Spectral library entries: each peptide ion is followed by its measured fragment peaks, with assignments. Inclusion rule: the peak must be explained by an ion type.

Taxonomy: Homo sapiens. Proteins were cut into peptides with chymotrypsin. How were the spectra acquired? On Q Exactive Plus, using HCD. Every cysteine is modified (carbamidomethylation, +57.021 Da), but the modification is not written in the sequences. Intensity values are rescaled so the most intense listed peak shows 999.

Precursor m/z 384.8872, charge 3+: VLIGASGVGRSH
110.071	737	Imm-H
156.077	219	y1
185.165	999	a2
213.159	397	b2
242.149	107	internal-IGA
306.663	139	y6++
350.180	428	y7++
405.202	132	y9-H2O++
414.208	427	y9++
456.232	516	y4
470.752	170	y10++
555.297	169	y5
612.322	471	y6
699.351	580	y7
770.387	135	y8
827.410	659	y9
Match probability: 99%

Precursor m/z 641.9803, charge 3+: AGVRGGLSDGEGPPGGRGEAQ
101.070	17	a2
102.055	64	Imm-E
111.054	18	b2-H2O
127.087	176	internal-GP-CO
130.050	104	y1-NH3
147.076	181	y1
155.081	138	internal-GP
159.075	11	internal-GE-CO
173.055	12	internal-DG
187.071	78	internal-GE
201.086	21	y2-NH3
203.065	11	internal-SD
218.113	68	y2
244.093	44	internal-GEG
252.133	15	internal-GPP
260.087	16	internal-SDG
302.097	17	internal-DGE
359.118	15	internal-DGEG
384.234	38	b4
386.191	194	y8++
398.210	11	b9-H2O++
407.214	27	b9++
426.204	39	y9-NH3++
426.716	23	b10-H2O++
434.717	791	y9++
441.254	11	b5
454.715	14	y10-NH3++
463.227	97	y10++
491.241	31	b11-H2O++
498.279	16	b6
500.247	39	b11++
519.752	55	b12-H2O++
528.757	44	b12++
568.275	20	b13-H2O++
577.284	26	b13++
583.371	30	a7
611.363	103	b7
617.300	49	y6
635.977	35	precursor-H2O+++
636.312	63	precursor-H2O+++ iso1
674.321	152	y7
680.386	29	b8-H2O
698.394	64	b8
753.362	34	y8-H2O
754.346	57	y8-NH3
771.373	999	y8
795.412	25	b9-H2O
813.420	216	b9
850.418	17	y9-H2O
851.402	24	y9-NH3
853.911	125	b19++
868.426	296	y9
870.440	159	b10
880.426	26	b20-H2O++
889.432	79	b20++
908.424	16	y10-NH3
925.447	163	y10
971.487	91	a11
981.475	22	b11-H2O
999.484	295	b11
1028.507	77	a12
1038.493	70	b12-H2O
1054.496	18	y11
1056.505	522	b12
Match probability: 99%